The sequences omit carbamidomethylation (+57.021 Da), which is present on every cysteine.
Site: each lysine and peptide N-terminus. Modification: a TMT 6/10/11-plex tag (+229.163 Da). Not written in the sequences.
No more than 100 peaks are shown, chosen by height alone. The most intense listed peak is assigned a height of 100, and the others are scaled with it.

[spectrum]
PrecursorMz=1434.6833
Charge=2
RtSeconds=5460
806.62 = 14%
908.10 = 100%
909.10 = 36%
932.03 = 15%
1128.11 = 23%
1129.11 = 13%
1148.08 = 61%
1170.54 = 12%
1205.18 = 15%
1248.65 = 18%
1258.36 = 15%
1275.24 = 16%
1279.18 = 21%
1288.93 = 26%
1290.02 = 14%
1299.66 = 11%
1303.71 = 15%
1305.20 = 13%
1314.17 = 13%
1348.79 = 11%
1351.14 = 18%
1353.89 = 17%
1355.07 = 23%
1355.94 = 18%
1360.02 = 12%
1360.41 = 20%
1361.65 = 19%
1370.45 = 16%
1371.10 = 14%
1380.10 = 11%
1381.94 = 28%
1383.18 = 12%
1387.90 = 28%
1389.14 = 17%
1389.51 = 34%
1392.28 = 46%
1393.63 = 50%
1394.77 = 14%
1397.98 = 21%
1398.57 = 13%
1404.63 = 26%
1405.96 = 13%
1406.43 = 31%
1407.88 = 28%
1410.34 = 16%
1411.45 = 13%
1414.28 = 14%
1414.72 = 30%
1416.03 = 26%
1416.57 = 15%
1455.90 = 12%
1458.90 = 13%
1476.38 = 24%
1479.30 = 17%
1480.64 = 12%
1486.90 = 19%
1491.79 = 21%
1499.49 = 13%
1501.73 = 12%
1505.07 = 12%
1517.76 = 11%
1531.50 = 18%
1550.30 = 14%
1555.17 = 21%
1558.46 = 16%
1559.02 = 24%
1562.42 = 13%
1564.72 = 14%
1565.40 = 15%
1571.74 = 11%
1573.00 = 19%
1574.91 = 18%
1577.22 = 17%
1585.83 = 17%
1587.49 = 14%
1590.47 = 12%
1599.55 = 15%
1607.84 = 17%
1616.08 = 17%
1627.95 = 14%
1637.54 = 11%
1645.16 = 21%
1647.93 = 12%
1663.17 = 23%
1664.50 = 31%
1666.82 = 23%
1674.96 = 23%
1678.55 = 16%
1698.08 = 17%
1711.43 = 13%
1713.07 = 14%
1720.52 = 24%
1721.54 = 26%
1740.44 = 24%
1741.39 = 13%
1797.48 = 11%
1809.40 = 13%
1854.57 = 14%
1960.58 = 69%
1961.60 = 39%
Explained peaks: 908.10 [y6] | 1128.11 [y8] | 1275.24 [y9] | 1389.51 [y10] | 1476.38 [y11] | 1720.52 [y13] | 932.03 [b5] | 1148.08 [b7] | 1279.18 [b8] | 1392.28 [b9] | 1479.30 [b10] | 1740.44 [b12] | 1797.48 [b13] | 1960.58 [b14] | 1258.36 [y9-NH3] | 909.10 [y6 iso1] | 1129.11 [y8 iso1] | 1721.54 [y13 iso1] | 1741.39 [b12 iso1] | 1961.60 [b14 iso1]
Candidate sequences:
1. NECLWTDMLSNFGYPGYQSK 90%
Chemical formula: C123[13C]8H192N28[15N]2O38S2
Calculated mass: 2867.3664 Da
Share of listed intensity explained: 31%
Protein: Metalloproteinase inhibitor 3 (TIMP3, P35625)
Protein's organism: Homo sapiens
Observed mass: 2867.352 Da

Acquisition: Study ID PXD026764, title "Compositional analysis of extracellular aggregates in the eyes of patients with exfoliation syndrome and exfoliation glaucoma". Taxonomy: Homo sapiens. Digestion protease: trypsin. Mass spectrometer: Orbitrap Fusion. Fragmentation method: CID. Fragment m/z values are accurate only to about 0.5.